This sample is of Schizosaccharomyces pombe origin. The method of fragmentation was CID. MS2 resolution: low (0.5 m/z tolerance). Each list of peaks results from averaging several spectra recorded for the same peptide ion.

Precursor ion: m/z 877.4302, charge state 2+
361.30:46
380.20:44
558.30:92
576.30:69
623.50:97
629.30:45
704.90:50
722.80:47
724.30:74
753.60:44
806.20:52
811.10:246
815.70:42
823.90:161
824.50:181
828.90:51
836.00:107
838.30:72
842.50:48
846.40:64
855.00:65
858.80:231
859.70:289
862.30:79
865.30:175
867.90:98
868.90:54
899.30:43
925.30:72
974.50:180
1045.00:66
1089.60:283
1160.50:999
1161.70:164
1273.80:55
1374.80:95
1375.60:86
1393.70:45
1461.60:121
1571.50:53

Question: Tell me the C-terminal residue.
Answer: That is lysine (K).

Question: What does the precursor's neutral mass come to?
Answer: Mass (neutral) 1752.846 Da, computed as (m/z − 1.00728) × 2.

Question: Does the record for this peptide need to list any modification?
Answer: None to report.

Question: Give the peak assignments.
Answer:
361.30  y3
623.50  y5
724.30  y6
974.50  y8
1089.60  y9
1160.50  y10
1273.80  y11
1374.80  y12
1461.60  y13
380.20  b3
1393.70  b12
576.30  b5-H2O
925.30  b8-H2O
1161.70  y10 iso1

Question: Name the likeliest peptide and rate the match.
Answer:
* YESTIADYSTYVITK 99%

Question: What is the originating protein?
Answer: Ergothioneine biosynthesis protein 1 (egt1, O94632), residues 312 to 326.

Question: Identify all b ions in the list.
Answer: b3 and b12.

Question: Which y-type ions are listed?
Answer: y3, y5, y6, y8, y9, y10, y11, y12 and y13.

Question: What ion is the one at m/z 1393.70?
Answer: Peak m/z 1393.70 -> b12: the first 12 residues (YESTIADYSTYV), charge 1+.